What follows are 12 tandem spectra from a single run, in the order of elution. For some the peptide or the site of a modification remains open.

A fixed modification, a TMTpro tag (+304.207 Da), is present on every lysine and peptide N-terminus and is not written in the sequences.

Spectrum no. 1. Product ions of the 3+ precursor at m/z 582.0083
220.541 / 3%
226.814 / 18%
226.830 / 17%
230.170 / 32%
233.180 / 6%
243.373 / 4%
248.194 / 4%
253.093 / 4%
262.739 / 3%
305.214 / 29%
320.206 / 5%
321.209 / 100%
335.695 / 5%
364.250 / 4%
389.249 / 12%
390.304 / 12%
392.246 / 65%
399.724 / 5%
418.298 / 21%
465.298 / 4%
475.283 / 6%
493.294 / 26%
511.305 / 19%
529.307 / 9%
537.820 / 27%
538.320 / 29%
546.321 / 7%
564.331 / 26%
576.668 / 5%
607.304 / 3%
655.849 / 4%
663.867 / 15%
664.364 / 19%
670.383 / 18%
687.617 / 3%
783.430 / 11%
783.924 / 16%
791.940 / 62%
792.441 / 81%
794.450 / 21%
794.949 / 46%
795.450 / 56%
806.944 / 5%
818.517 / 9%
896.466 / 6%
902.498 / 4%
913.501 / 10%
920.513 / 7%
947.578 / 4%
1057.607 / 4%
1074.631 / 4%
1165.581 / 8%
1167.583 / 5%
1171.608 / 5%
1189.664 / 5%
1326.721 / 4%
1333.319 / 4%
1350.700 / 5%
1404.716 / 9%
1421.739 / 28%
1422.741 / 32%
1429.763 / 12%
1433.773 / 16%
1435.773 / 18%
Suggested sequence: IHDQQGGPKR
How sure: 0.90
Calculated mass: 1743.0037 Da
Error: -0.4 ppm
Bonds covered: 5 of 9
Protein match: Nitrogen fixation specific regulatory protein NifA (nifA, Q6MRD2)
Organism: Bdellovibrio bacteriovorus
Residues whose order the peaks leave open: G6-R10
Annotated peaks:
ion	m/z
intact tag	305.214
y7 2+ isotope	538.320
y7 2+	537.820
b1	418.298
y9 2+ isotope	664.364
b3	670.383
y9 2+	663.867
a1	390.304
y7-NH3 2+	529.307
y5	818.517
b4 2+	399.724
y8	1189.664
b3 2+	335.695
y7	1074.631
y9	1326.721
y7-NH3	1057.607

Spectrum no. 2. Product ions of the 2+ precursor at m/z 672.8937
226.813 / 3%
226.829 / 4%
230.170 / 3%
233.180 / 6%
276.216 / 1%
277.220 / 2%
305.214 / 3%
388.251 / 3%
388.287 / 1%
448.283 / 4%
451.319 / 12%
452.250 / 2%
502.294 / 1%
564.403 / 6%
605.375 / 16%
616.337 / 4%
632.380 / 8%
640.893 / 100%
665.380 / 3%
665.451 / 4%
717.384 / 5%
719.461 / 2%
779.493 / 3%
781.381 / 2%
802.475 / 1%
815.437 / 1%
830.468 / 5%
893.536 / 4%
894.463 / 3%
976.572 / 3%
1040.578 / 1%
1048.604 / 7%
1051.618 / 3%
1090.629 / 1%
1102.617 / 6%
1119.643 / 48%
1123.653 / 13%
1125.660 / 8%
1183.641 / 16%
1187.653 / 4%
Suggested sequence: M(ox)GNGTIK
How sure: 0.90
Calculated mass: 1343.7728 Da
Error: +0.0 ppm
Bonds covered: 4 of 6
Residues whose order the peaks leave open: G2-G4
Annotated peaks:
ion	m/z
precursor-CH4SO 2+	640.893
y1	451.319
y2	564.403
b6-CH4SO	830.468
b5-CH4SO	717.384
y6	893.536
y3	665.451
b4-CH4SO	616.337
intact tag	305.214
b6	894.463
b1	452.250
b5	781.381

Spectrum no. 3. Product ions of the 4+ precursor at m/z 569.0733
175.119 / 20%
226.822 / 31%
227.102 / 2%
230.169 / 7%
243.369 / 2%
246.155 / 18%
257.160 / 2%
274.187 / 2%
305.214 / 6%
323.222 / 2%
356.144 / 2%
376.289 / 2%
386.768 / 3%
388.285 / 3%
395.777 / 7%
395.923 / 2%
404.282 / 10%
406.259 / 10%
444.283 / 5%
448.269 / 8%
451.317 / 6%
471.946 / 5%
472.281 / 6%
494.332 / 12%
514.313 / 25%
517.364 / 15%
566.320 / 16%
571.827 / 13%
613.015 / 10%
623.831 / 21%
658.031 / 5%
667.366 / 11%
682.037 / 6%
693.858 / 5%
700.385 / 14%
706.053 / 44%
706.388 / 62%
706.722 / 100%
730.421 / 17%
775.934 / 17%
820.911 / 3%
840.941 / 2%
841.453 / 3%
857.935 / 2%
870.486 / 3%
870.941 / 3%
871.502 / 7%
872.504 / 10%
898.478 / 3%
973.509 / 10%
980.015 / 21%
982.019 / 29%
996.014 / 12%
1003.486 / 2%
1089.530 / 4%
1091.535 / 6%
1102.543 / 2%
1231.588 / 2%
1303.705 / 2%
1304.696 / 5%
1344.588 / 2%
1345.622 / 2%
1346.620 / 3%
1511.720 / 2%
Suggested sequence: VLVRDEDDGKTYVR
How sure: 0.99
Calculated mass: 2272.2672 Da
Error: -1.4 ppm
Bonds covered: 9 of 13
Protein match: Bdellovibrio beta-sandwich domain-containing protein (Bd1044, Q6MP24)
Organism: Bdellovibrio bacteriovorus
Residues whose order the peaks leave open: V3-R4, E6-D7, G9-T11
Annotated peaks:
ion	m/z
y6 2+	514.313
b8 2+	623.831
y1	175.119
b7 2+	566.320
b2	517.364
b13 3+	700.385
y7 2+	571.827
b12 3+	667.366
b1	404.282
b11 3+	613.015
intact tag	305.214
b5 2+	444.283
y9 2+	693.858
y11-NH3 2+	820.911
b4 2+	386.768
y2	274.187
y2-NH3	257.160
a1	376.289

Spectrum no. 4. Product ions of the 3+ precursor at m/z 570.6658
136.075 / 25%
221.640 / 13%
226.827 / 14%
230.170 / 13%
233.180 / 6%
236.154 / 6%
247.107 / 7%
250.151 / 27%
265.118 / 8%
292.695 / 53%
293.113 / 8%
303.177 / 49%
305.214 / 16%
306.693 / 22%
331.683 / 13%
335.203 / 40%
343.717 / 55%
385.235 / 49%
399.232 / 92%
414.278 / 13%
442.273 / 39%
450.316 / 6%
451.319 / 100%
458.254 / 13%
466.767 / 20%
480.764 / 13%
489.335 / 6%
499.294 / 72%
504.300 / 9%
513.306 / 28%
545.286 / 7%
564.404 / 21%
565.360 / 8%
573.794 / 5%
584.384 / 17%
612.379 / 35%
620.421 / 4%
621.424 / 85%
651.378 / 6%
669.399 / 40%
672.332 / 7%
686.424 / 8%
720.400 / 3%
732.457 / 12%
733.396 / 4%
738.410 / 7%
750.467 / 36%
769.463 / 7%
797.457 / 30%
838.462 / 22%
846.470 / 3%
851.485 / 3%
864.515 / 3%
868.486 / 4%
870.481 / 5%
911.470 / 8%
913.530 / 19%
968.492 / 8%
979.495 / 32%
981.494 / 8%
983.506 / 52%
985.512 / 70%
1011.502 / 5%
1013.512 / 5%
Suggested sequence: HGIGQYEGLK
How sure: 0.99
Calculated mass: 1708.9757 Da
Error: -0.1 ppm
Bonds covered: 9 of 9
Protein match: Transcription-repair-coupling factor (mfd, Q6MGN1)
Organism: Bdellovibrio bacteriovorus
Residues whose order the peaks leave open: none
Annotated peaks:
ion	m/z
y1	451.319
b5 2+	399.232
y3	621.424
b2	499.294
b4 2+	335.203
b4	669.399
b1	442.273
y4	750.467
b3	612.379
b5	797.457
b2 2+	250.151
immonium Y	136.075
b3 2+	306.693
y2	564.404
y5	913.530
a3	584.384
intact tag	305.214
b1 2+	221.640
a1	414.278
b6 2+	480.764
y4-H2O	732.457
int YE-CO	265.118
int YE	293.113
b7 2+	545.286
a5	769.463
b8 2+	573.794

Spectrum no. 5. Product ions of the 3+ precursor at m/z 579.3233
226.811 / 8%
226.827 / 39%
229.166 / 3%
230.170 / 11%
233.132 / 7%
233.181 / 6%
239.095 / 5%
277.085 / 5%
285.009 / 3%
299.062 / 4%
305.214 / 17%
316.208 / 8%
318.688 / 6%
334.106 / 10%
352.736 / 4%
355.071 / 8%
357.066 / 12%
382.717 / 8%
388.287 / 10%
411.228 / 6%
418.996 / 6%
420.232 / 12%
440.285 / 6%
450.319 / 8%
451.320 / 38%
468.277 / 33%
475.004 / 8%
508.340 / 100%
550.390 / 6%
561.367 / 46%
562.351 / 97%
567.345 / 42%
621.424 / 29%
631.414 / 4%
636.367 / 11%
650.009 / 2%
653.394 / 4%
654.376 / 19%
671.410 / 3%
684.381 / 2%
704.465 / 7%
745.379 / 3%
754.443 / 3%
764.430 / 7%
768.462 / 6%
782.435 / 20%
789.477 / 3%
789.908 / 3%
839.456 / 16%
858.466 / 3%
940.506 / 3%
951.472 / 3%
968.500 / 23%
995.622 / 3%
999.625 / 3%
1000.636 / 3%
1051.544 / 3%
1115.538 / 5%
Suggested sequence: YVSQGEM(ox)IGK
How sure: 0.99
Calculated mass: 1734.9472 Da
Error: +0.5 ppm
Bonds covered: 9 of 9
Protein match: Stress response protein (yhbH, Q6MR69)
Organism: Bdellovibrio bacteriovorus
Residues whose order the peaks leave open: none
Annotated peaks:
ion	m/z
y2	508.340
b2	567.345
y1	451.320
b1	468.277
y3	621.424
b6	968.500
b4	782.435
b3	654.376
intact tag	305.214
b5	839.456
b3-H2O	636.367
int GEM(ox)	334.106
y4-CH4SO	704.465
b4-H2O	764.430
a1	440.285
y4	768.462
b7	1115.538
int EM(ox)	277.085
a4	754.443
b6-NH3	951.472
a6	940.506

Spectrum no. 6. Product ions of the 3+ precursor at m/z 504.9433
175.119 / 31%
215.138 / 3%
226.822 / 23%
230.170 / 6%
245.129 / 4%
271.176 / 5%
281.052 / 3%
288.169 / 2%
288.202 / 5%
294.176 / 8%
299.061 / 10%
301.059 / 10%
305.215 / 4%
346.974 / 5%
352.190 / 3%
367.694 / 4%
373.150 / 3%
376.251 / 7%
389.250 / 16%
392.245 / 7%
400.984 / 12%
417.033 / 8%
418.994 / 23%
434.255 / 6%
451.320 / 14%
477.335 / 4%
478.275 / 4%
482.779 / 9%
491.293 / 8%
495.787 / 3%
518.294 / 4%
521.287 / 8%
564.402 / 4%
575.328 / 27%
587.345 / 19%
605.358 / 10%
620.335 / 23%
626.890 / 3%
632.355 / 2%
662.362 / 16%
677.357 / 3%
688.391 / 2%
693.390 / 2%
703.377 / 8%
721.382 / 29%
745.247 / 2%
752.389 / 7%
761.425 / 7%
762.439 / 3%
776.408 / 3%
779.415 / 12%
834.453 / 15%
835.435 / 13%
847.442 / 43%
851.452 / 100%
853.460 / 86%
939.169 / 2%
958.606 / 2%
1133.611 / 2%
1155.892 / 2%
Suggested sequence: AGATM(ox)VSPFVGR
How sure: 0.99
Calculated mass: 1511.8091 Da
Error: -0.7 ppm
Bonds covered: 7 of 11
Protein match: Probable transaldolase (tal, Q6MRM6)
Organism: Bdellovibrio bacteriovorus
Residues whose order the peaks leave open: G2-T4, F9-G11
Annotated peaks:
ion	m/z
b6	851.452
y1	175.119
y5	575.328
b4-H2O	587.345
y6	662.362
b4	605.358
b5	752.389
y7	761.425
b1	376.251
intact tag	305.215
y4	478.275
y5 2+	288.169
b5-CH4SO	688.391

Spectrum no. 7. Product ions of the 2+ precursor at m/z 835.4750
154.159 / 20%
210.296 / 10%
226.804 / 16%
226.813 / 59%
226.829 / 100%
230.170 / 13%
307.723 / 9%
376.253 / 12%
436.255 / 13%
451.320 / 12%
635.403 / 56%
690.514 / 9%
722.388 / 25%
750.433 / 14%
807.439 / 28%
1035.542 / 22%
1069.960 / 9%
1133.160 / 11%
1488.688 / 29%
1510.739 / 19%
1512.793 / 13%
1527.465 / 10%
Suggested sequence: ATAMQIDPSK
How sure: 0.99
Calculated mass: 1668.9366 Da
Error: -0.7 ppm
Bonds covered: 5 of 9
Protein match: Probable lipoprotein (lemA, Q6MNN7)
Organism: Bdellovibrio bacteriovorus
Residues whose order the peaks leave open: T2-Q5, P8-S9
Annotated peaks:
ion	m/z
y3	635.403
b5	807.439
b7	1035.542
y4	750.433
b1	376.253
y1	451.320

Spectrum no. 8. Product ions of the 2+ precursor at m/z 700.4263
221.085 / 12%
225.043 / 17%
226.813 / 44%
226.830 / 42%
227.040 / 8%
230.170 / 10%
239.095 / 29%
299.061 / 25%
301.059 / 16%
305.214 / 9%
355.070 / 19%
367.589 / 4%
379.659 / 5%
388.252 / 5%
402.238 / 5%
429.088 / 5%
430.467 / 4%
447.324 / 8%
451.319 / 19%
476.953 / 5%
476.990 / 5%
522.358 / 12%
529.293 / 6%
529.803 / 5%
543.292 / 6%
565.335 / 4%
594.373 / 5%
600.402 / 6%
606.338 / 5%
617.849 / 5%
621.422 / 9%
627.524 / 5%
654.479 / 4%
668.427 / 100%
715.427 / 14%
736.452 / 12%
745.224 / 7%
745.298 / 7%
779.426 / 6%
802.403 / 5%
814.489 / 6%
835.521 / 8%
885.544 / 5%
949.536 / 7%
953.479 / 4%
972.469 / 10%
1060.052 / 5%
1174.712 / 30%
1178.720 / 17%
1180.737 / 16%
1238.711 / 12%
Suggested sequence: M(ox)IVDVAK
How sure: 0.55
Other contenders: M(ox)LVDVAK (0.35)
I/L variants: identical fragment masses.
Annotated peaks (first sequence):
ion	m/z
precursor-CH4SO 2+	668.427
y1	451.319
b4-CH4SO	715.427
y4	736.452
y2	522.358
y3	621.422
intact tag	305.214
y5	835.521
b6	949.536
b4	779.426
b3-CH4SO	600.402
b2	565.335

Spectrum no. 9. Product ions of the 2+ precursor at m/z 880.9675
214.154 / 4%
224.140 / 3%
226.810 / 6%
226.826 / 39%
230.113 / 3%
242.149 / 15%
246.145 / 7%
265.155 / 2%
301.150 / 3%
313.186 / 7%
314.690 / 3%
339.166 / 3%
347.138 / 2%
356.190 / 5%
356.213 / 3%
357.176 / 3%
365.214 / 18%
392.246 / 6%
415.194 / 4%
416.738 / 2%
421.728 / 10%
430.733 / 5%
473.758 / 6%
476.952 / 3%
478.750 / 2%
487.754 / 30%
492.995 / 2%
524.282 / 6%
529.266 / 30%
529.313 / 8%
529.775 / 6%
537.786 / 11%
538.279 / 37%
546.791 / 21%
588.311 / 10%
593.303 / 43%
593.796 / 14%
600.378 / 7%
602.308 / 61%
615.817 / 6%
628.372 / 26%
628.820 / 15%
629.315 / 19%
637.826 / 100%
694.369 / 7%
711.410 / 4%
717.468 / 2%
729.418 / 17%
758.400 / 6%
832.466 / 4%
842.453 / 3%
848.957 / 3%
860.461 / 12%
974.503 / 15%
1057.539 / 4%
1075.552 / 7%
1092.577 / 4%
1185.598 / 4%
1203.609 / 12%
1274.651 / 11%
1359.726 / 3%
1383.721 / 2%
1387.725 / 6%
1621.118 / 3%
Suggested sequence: SHVTMNTQALQLN
How sure: 0.99
Calculated mass: 1759.9212 Da
Error: -0.4 ppm
Bonds covered: 10 of 12
Protein match: Uncharacterized protein (Bd2456, Q6MKE2)
Organism: Bdellovibrio bacteriovorus
Residues whose order the peaks leave open: H2-V3, L12-N13
Annotated peaks:
ion	m/z
b9 2+	637.826
b8 2+	602.308
b8-H2O 2+	593.303
b7 2+	538.279
b6 2+	487.754
b3	628.372
b9-NH3 2+	629.315
b4	729.418
int LQ	242.149
b6	974.503
b9-H2O 2+	628.820
b8-NH3 2+	593.796
b8	1203.609
b5	860.461
b9	1274.651
int QAL	313.186
a3	600.378
y2	246.145
b10 2+	694.369
b7	1075.552
b1	392.246
b11 2+	758.400
b10	1387.725
y3-H2O	356.190
b7-H2O	1057.539
int LQ-CO	214.154
a5	832.466
b8-H2O	1185.598
b4-H2O	711.410
int NTQA	415.194
y3-NH3	357.176
int TQA	301.150
b5-H2O	842.453
int TQ	230.113
a10	1359.726
b6-H2O 2+	478.750
int TMN	347.138

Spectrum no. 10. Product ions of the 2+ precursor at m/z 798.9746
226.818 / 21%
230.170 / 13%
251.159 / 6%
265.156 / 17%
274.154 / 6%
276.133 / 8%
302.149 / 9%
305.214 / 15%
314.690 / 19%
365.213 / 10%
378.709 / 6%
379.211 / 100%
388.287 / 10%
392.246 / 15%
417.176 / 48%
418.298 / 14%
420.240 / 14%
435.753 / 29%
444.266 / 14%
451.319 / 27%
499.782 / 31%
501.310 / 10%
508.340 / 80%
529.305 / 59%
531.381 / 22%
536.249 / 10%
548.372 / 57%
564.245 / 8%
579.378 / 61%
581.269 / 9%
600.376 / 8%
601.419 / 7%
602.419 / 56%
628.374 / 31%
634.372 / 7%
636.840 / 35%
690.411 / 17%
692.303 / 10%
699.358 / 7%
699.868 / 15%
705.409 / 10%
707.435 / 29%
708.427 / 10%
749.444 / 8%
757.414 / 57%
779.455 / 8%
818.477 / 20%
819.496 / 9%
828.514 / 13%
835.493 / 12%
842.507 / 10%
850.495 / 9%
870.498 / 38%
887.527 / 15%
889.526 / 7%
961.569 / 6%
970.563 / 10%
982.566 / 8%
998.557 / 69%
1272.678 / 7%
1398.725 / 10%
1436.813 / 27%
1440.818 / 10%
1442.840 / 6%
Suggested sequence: DLTALAAEGK
How sure: 0.85
Other contenders: DLTALAEAGK (0.05)
The peaks leave doubt about the order of one residue pair.
Calculated mass: 1595.9380 Da
Error: -2.1 ppm
Bonds covered: 7 of 9
Protein match: Chaperone protein ClpB (clpB, Q6MIV0)
Organism: Bdellovibrio bacteriovorus
Residues whose order the peaks leave open: L2-T3, A7-E8
Annotated peaks (first sequence):
ion	m/z
y2	508.340
y1	451.319
y4-H2O	690.411
intact tag	305.214
a1	392.246
b1	420.240
b4	705.409
y5	779.455
b6	889.526
b3	634.372
Likely also present: SHVELQPGFDFQQAGK/3 at m/z 799.43, with b2 529.305, y3 579.378, b3 628.374, y4 707.435, b4 757.414, y5 835.493, b5 870.498, y6 982.566, b6 998.557, y10 1398.725

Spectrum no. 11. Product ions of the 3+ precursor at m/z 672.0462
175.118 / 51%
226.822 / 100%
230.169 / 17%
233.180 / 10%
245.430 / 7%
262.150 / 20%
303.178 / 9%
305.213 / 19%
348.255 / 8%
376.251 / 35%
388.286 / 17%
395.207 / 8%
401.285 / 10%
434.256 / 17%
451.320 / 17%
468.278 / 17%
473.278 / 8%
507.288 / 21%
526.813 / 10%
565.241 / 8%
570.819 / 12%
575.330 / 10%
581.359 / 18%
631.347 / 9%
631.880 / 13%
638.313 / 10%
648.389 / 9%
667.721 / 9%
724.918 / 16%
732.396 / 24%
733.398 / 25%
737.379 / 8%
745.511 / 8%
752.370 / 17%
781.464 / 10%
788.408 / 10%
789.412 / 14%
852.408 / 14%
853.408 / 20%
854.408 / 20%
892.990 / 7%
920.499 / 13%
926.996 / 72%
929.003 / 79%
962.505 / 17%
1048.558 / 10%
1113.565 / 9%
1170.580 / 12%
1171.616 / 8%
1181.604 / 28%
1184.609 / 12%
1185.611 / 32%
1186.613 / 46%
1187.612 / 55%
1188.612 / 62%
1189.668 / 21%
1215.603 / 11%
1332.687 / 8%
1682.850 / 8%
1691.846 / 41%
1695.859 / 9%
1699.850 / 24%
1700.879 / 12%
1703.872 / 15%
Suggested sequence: GEEKPIWIYDR
How sure: 0.90
Calculated mass: 2013.1181 Da
Error: -0.6 ppm
Bonds covered: 5 of 10
Protein match: Cys/Met metabolism lyase (PLP-dependent) (Bd1386, Q6MN74)
Organism: Bdellovibrio bacteriovorus
Residues whose order the peaks leave open: G1-K4, P5-I6, Y9-D10
Annotated peaks:
ion	m/z
y1	175.118
intact tag	305.213
y5	752.370
y7	962.505
b7 2+	724.918
b6 2+	631.880
b10 2+	920.499
b8 2+	781.464
b4 2+	526.813

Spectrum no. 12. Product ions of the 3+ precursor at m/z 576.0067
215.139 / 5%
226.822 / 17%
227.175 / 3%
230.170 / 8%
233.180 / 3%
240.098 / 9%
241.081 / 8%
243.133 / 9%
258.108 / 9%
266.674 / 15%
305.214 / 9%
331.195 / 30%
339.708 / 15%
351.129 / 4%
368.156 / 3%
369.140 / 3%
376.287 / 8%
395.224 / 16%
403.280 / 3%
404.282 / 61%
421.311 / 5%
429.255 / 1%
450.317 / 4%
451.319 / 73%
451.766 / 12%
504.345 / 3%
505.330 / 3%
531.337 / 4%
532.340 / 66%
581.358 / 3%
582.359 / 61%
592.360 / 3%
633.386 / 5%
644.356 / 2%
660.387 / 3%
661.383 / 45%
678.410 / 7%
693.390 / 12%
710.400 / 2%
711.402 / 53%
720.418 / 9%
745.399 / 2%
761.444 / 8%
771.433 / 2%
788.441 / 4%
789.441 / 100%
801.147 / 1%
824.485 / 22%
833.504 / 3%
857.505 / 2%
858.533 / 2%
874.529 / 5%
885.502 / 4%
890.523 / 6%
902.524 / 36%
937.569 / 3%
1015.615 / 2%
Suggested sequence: VQEQLLEMK
How sure: 0.99
Calculated mass: 1724.9992 Da
Error: -0.5 ppm
Bonds covered: 8 of 8
Protein match: Phospholipase D family protein (Bd1516, Q6MMV7)
Organism: Bdellovibrio bacteriovorus
Residues whose order the peaks leave open: none
Annotated peaks:
ion	m/z
b4	789.441
y1	451.319
b2	532.340
b1	404.282
y2	582.359
y3	711.402
b3	661.383
b5	902.524
y4	824.485
y3-H2O	693.390
int QE-H2O	240.098
intact tag	305.214
int QE	258.108
int LE	243.133
a4	761.444
a1	376.287
a5	874.529
a3	633.386
int LE-CO	215.139
b5-NH3	885.502
int LL	227.175
a2	504.345
y5	937.569
b3-NH3	644.356
b4-H2O	771.433
b6	1015.615
Likely also present: SLSQLGLE/2 at m/z 575.84, with b2 505.330, b3 592.360, b4 720.418, b5 833.504, b6 890.523

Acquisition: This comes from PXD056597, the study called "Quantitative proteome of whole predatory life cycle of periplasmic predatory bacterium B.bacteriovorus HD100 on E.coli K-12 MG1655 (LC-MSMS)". organism=Bdellovibrio bacteriovorus HD100. Conditions of this sample: strain: HD100 and K-12 MG1655; material: cell pellet; genotype: wild type; medium: Ca/HEPES buffer. Digest: trypsin. Measurements were performed with Orbitrap Fusion Lumos as the instrument.